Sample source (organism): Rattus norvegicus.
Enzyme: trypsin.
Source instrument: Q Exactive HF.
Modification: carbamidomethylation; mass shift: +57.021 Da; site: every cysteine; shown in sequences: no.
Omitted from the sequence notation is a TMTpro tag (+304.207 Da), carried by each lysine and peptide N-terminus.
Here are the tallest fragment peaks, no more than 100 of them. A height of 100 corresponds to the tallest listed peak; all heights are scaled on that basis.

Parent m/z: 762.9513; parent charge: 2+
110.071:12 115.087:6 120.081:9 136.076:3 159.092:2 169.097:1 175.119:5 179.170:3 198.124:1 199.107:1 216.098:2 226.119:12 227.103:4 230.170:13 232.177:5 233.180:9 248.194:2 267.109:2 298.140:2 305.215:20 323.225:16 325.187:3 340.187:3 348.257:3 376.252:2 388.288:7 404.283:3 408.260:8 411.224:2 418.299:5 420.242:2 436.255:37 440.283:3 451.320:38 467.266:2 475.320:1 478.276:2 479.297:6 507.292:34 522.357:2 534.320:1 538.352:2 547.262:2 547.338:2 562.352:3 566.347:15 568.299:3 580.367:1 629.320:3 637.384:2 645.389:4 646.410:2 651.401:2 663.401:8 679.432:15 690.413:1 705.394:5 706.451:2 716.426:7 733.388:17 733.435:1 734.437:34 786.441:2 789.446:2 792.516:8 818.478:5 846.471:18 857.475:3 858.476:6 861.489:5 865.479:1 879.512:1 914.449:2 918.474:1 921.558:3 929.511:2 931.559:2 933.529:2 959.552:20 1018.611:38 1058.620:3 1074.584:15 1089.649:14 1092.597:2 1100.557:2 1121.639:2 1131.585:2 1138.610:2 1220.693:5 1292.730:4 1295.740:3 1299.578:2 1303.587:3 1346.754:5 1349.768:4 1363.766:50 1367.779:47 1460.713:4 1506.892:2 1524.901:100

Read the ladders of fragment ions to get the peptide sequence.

Taking the precursor at m/z 762.9513 with its charge of 2+, we get a neutral mass of 1523.888 Da.

y series (read from the C-terminus; start 19.018, water plus a proton):
y1 451.320: +432.302 = K(+304.21)
y2 566.347: +115.027 = D
y3 679.432: +113.085 = L/I
y4 792.516: +113.084 = L/I
y5 921.558: +129.042 = E
y6 1018.611: +97.053 = P
y7 1089.649: +71.038 = A
Delta mass, final y ion to intact peptide (MH+): 435.25 = M with the terminal +304.21

b series (read from the N-terminus; start 1.007, a proton):
b1 436.255: +435.248 = M with the terminal +304.21
b2 507.292: +71.037 = A
b4 733.388: +226.096 = a gap, perhaps E + P
b5 846.471: +113.083 = L/I
b6 959.552: +113.081 = L/I
b7 1074.584: +115.032 = D
Last b ion to whole peptide (MH+, less water): 432.30 = K(+304.21)

With a calculated mass of 1523.888 Da, MAPEIIDK is the matched peptide. The mass differences alone cannot distinguish L from I.

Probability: 90%
Runners-up: MAPELLDK, 10%
Peak annotations, assuming the first:
451.32: y1
566.35: y2
679.43: y3
792.52: y4
921.56: y5
1018.61: y6
1089.65: y7
436.26: b1
507.29: b2
733.39: b4
846.47: b5
959.55: b6
1074.58: b7
408.26: a1
479.30: a2
705.39: a4
818.48: a5
931.56: a6
1524.90: prec
298.14: internal APE
340.19: internal PEI
411.22: internal APEI
568.30: internal PEIID
305.22: intact tag